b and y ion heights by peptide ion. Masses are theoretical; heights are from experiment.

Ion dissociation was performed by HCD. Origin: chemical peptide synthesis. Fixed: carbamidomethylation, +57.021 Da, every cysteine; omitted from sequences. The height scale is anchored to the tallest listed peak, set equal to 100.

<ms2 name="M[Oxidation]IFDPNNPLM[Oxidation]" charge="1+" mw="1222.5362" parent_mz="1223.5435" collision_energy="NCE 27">
<productMz>166.0532 261.1267 279.1373 376.1901 408.1952 490.2330 523.2221 701.3287 734.3178 816.3557 848.3607 945.4135 963.4241 1058.4976</productMz>
<y>6.00 7.00 4.00 70.02 5.00 23.00 28.00 100.00 10.00 27.00 50.98 7.00 12.00 16.00</y>
<label>"y1" "b2" "y2" "y3" "b3" "y4" "b4" "y6" "b6" "y7" "b7" "b8" "y8" "b9"</label>
</ms2>

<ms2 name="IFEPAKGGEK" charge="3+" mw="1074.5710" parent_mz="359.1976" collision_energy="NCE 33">
<productMz>147.1128 259.6503 261.1598 276.1554 295.1689 333.1768 343.6972 390.1983 408.2165 465.2400 518.2933 558.2922 589.3304 686.3872 815.4258</productMz>
<y>24.00 2.00 6.00 4.00 3.00 10.00 68.02 75.00 2.00 3.00 43.99 15.00 47.00 100.00 3.00</y>
<label>"y1" "y5++" "b2" "y2" "y6++" "y3" "b6++" "y4" "y8++" "b9++" "y5" "b5" "y6" "b6" "y8"</label>
</ms2>

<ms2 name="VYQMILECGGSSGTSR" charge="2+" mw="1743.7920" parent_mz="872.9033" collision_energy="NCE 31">
<productMz>175.1190 262.1510 263.1390 363.1987 391.1976 420.2201 507.2521 522.2381 594.2842 635.3221 651.3057 708.3271 748.4062 868.3577 877.4488 997.4003 1110.4844 1223.5685 1354.6090 1482.6675 1483.6555</productMz>
<y>6.00 3.00 16.00 4.00 68.99 7.00 8.00 17.00 6.00 7.00 10.00 28.00 1.00 54.98 1.00 64.01 100.00 41.99 31.01 6.00 4.00</y>
<label>"y1" "y2" "b2" "y3" "b3" "y4" "y5" "b4" "y6" "b5" "y7" "y8" "b6" "y9" "b7" "y10" "y11" "y12" "y13" "y14" "b14"</label>
</ms2>